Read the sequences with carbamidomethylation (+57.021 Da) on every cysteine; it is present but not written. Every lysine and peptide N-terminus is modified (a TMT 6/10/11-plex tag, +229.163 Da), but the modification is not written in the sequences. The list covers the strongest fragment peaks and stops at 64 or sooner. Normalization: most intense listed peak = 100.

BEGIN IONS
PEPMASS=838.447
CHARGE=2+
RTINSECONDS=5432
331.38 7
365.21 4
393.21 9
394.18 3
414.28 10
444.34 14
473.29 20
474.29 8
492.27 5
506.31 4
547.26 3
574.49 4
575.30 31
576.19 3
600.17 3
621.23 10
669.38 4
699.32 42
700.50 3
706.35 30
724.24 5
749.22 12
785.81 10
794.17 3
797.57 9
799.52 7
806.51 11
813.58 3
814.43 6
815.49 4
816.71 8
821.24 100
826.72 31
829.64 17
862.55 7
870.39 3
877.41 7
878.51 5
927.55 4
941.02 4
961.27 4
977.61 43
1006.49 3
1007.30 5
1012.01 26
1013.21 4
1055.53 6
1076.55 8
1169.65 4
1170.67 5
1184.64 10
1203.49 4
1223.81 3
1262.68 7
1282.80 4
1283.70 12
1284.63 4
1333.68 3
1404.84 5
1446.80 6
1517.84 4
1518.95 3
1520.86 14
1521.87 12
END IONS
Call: YVEQIDVGEAAPR
Assignment confidence: 99%
Formula: C71[13C]4H119N18[15N]O24; Share of listed intensity explained: 35%; Backbone bonds with an ion: 10 of 12; Organism: Paratrimastix pyriformis; Specificity: one end was not made by the enzyme; Order not shown by the fragments: G8-E9, P12-R13
Peak annotations:
a1+: 365.21
b1+: 393.21
b1+ isotope: 394.18
y4+: 414.28
b2+: 492.27
y6+: 600.17
b3+: 621.23
y7+: 699.32
y7+ isotope: 700.50
b4+: 749.22
y8+: 814.43
y8+ isotope: 815.49
parent-H2O++: 829.64
b5+: 862.55
y9+: 927.55
b6+: 977.61
y10+: 1055.53
b7+: 1076.55
y11+: 1184.64
b9+: 1262.68
y12+: 1283.70
y12+ isotope: 1284.63
b10+: 1333.68
b11+: 1404.84

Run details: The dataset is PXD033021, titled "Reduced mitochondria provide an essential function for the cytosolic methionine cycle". The sample was obtained from Paratrimastix pyriformis. Conditions of this sample: material: cells; tmt channels: differential centrifugation subcellular fractions (LOPIT). Protease for the digest: trypsin. Instrument: Orbitrap Fusion; fragmentation: CID. Fragment tolerance: 0.5 m/z.